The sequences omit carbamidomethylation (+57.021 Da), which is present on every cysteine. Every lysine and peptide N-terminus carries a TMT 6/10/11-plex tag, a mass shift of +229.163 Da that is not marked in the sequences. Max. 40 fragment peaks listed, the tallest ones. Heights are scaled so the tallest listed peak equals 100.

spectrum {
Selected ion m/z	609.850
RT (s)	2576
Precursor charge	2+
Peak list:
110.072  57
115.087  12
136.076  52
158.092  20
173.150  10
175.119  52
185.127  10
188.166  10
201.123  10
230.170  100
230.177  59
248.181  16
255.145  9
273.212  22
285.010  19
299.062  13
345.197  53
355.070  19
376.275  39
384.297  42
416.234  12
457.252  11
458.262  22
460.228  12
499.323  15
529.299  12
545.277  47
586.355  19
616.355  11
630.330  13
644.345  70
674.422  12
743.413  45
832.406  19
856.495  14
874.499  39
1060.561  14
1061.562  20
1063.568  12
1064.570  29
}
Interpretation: DAEVVLTSR
Posterior probability: 0.99
Mods: only the fixed ones; Calculated mass: 1217.6819 Da; Bonds covered: 7 of 8; Order taken from the database: T7-S8
Ions assigned:
y1-NH3 158.092
y1 175.119
cleaved tag 230.170
b1 345.197
b2 416.234
b3 545.277
b4 644.345
y6 674.422
b5 743.413
b6 856.495
y8 874.499

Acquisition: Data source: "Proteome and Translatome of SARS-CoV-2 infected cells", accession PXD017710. organism=Homo sapiens. The sample: run type: fraction series; material: cells; fraction: 2. Digested with trypsin. Instrument: Q Exactive HF; fragmentation: HCD.